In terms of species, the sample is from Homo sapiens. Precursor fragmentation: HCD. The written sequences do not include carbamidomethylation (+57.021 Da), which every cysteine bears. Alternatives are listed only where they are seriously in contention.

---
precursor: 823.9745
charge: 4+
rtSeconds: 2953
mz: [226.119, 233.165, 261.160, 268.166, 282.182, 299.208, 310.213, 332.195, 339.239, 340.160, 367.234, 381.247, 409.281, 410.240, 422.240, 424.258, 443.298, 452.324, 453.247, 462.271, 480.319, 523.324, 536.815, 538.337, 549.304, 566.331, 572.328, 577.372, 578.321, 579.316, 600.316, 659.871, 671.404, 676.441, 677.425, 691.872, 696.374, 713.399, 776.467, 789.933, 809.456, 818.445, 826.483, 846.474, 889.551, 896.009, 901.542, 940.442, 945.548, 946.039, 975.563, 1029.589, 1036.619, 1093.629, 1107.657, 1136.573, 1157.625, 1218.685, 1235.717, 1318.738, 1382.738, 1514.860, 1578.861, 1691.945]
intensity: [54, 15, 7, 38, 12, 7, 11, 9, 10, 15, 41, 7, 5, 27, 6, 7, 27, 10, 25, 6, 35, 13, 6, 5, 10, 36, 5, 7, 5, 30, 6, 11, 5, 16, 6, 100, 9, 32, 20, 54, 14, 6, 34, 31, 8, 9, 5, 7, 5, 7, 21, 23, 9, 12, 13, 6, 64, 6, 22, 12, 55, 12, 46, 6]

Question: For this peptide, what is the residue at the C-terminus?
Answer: The residue is lysine (K).

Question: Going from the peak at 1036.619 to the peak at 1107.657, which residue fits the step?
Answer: Delta = 71.038; match: alanine (A) (residue mass 71.037).

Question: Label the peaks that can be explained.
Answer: 443.298 y4 | 671.404 y6 | 818.445 y7 | 1157.625 y10 | 579.316 y10^2 | 1382.738 y12 | 691.872 y12^2 | 1578.861 y14 | 789.933 y14^2 | 1691.945 y15 | 846.474 y15^2 | 896.009 y16^2 | 945.548 y17^2 | 1029.589 y19^2 | 261.160 b2 | 600.316 b5 | 713.399 b6 | 826.483 b7 | 1036.619 b9 | 1107.657 b10 | 1235.717 b11 | 1093.629 y10-CH4SO | 1318.738 y12-CH4SO | 659.871 y12-CH4SO^2 | 1514.860 y14-CH4SO | 696.374 b6-NH3 | 809.456 b7-NH3 | 1218.685 b11-NH3 | 233.165 a2 | 226.119 internal PQ | 268.166 internal PAV | 282.182 internal PLA | 310.213 internal VLP | 340.160 internal PQN | 367.234 internal PAVV | 409.281 internal VVLP | 410.240 internal PLAQ | 422.240 internal PVPQ | 453.247 internal LPQN | 480.319 internal PAVVL | 566.331 internal PQNIL | 577.372 internal PAVVLP

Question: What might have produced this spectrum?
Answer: FLPQNILPLAQPAVVLPVPQPEIM[+15.9949]EVPKAK - 99%

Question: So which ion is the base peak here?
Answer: The peak at m/z 691.872 is the ion y12^2, which here means the last 12 residues (PQPEIMEVPKAK), charge 2+.

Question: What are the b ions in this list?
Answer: b2, b5, b6, b7, b9, b10 and b11.

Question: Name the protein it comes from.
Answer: Beta-casein (CSN2, P05814), residues 76 to 105.